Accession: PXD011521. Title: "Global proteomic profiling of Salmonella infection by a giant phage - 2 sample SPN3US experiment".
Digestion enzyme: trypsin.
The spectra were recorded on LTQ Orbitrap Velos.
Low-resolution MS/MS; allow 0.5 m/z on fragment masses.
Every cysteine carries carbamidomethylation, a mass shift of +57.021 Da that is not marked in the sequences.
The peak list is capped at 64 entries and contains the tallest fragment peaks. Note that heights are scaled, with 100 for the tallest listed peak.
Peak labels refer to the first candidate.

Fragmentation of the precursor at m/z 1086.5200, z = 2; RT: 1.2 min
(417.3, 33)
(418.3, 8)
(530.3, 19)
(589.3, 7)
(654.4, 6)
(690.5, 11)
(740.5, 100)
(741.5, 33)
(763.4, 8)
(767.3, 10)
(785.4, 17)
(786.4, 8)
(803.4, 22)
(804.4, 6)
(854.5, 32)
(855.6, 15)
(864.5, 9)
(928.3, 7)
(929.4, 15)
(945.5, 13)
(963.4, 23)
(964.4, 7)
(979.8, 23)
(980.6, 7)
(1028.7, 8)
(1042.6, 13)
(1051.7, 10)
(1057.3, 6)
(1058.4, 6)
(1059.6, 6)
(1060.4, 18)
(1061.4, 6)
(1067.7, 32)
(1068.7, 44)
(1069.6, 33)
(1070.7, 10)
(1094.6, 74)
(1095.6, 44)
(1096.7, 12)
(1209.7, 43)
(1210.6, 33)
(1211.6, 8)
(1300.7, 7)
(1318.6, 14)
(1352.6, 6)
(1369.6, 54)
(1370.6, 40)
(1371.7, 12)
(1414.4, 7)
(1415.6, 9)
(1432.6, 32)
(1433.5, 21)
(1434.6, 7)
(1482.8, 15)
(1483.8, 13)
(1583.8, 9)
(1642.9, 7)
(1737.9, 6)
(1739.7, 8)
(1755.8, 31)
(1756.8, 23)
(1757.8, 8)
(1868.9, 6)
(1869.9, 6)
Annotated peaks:
y3: 417.3
y4: 530.3
y6: 740.5
y7: 854.5
y9: 1094.6
y10: 1209.7
y11: 1369.6
y12: 1482.8
y13: 1583.8
y15: 1755.8
y16++: 929.4
y17++: 979.8
b6: 589.3
b7: 690.5
b8: 803.4
b9: 963.4
b12: 1318.6
b13: 1432.6
b15: 1642.9
b17: 1868.9
y11-NH3: 1352.6
b8-H2O: 785.4
b9-H2O: 945.5
b10-H2O: 1060.4
b12-H2O: 1300.7
b13-NH3: 1415.6
y3 M+1: 418.3
y6 M+1: 741.5
b8 M+1: 804.4
y7 M+1: 855.6
b9 M+1: 964.4
b10-H2O M+1: 1061.4
y9 M+1: 1095.6
y10 M+1: 1210.6
y11 M+1: 1370.6
b13 M+1: 1433.5
y12 M+1: 1483.8
y15 M+1: 1756.8
b17 M+1: 1869.9
Best hit: DVTTGDTLCDPE(me)NPIILER
Est. probability: 90%
Mods: methylation on E12
Chemical formula: C91H150N24O35S
Calculated monoisotopic mass: 2171.0416 Da
Share of listed intensity explained: 75%
Cleavages seen: 13 of 18
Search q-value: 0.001
Measured neutral mass: 2171.025 Da